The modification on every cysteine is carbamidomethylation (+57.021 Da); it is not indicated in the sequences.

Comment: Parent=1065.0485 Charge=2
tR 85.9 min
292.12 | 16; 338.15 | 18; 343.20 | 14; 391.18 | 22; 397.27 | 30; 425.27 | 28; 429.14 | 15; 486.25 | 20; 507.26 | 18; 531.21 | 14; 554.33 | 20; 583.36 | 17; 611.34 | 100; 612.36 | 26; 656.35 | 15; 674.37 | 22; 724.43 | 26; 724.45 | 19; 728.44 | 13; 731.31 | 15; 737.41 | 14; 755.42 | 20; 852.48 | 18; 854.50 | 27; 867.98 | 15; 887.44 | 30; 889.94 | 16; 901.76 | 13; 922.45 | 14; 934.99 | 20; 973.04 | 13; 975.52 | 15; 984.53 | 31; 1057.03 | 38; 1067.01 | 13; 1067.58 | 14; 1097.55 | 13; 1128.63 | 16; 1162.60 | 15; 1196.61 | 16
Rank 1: PTLLWLQQFDTEYSFLK (70%)
Observed mass: 2128.082 Da
Assignments: a4 = 397.27; b4 = 425.27; a5 = 583.36; b5 = 611.34; b6 = 724.45; b7 = 852.48; y7 = 887.44

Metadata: This sample is of Homo sapiens origin. Proteolysis: trypsin. Spectra were acquired on autoflex.